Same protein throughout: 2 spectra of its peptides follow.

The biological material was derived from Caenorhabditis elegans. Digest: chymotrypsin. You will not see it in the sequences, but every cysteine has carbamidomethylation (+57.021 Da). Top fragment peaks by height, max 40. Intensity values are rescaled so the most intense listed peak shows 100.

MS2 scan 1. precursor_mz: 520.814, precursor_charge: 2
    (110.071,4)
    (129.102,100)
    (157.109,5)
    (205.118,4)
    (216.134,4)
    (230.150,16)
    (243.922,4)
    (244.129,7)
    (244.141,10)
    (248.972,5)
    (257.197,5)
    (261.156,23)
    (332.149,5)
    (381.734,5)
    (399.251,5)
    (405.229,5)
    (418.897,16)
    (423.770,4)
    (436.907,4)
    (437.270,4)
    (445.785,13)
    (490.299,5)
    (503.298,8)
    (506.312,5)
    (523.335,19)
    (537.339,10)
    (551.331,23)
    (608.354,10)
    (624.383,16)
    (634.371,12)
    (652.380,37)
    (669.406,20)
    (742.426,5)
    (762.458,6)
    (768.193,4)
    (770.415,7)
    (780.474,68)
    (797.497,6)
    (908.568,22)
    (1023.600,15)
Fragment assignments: 230.150 int(TK); 244.129 y2-NH3; 244.141 b2; 257.197 int(KK); 261.156 y2; 381.734 b7-H2O^2; 399.251 y7^2; 445.785 b8-H2O^2; 490.299 y4; 523.335 a5; 537.339 int(PPLTK); 551.331 b5; 624.383 a6; 634.371 b6-H2O; 652.380 b6; 762.458 b7-H2O; 780.474 b7; 908.568 b8
Best match: RSPPLTKKN
Probability correct: 0.99

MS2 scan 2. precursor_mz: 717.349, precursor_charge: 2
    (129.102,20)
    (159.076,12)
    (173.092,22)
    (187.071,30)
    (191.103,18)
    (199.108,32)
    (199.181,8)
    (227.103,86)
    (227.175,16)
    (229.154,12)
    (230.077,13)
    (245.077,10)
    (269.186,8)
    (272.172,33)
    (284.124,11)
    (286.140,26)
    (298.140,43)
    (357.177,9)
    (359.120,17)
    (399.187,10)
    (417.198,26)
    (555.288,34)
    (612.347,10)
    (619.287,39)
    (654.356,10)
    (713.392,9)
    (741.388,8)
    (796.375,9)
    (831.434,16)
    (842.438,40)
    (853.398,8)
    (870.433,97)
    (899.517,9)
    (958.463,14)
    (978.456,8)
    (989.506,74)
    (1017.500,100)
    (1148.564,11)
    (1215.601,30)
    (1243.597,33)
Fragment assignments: 159.076 a2; 173.092 y2-H2O; 187.071 b2; 191.103 y2; 199.108 int(PE-CO); 227.103 int(PE); 286.140 b3; 298.140 int(PEA); 357.177 b4; 399.187 y4-H2O; 417.198 y4; 612.347 b6; 713.392 a7; 741.388 b7; 842.438 a8; 853.398 b8-NH3; 870.433 b8; 978.456 y8; 989.506 a9; 1017.500 b9; 1148.564 y10; 1215.601 a11; 1243.597 b11
Best match: GEVAVREEFPEAT
Probability correct: 0.99

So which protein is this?
NADH dehydrogenase [ubiquinone] 1 alpha subcomplex subunit 9, mitochondrial (nduf-9, Q9N3H3).

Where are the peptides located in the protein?
GEVAVREEFPEAT (200-212), RSPPLTKKN (404-412).

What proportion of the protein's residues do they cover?
covered=22; length=431 residues; coverage=5%